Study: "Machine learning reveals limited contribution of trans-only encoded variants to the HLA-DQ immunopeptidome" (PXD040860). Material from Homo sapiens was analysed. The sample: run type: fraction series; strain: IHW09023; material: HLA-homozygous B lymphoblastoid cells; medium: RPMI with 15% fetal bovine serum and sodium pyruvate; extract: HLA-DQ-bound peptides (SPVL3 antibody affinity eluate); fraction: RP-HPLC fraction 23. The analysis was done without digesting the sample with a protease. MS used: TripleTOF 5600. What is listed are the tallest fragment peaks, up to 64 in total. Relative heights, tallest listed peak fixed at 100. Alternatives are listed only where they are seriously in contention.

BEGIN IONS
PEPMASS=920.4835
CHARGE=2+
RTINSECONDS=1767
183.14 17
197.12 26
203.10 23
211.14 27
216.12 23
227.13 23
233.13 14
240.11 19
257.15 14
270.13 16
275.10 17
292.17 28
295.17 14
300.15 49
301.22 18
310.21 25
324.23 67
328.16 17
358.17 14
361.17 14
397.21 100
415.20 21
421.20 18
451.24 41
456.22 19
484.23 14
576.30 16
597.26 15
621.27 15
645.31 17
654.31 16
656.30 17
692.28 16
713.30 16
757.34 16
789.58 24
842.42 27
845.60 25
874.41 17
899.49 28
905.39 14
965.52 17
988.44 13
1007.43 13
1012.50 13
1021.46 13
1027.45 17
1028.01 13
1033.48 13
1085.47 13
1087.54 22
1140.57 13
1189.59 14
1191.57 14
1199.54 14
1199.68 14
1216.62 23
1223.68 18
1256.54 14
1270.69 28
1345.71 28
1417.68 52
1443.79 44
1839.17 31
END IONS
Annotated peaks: b2 (197.12), y2 (203.10), int PPP (292.17), y3 (300.15), b3 (310.21), int PII (324.23), y4 (397.21), y14-NH3++ (757.34), y8 (842.42), y11 (1199.54), y13 (1417.68), b13 (1443.79)
Assignment: VPIIFADELDDSKPPPS
How sure: very high, 99%
Modifications: none; Theoretical neutral mass: 1838.9302 Da; Share of listed intensity explained: 33%; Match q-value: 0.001; Order not shown by the fragments: V1-P2, F5-A6, D7-L9, D10-K13, P16-S17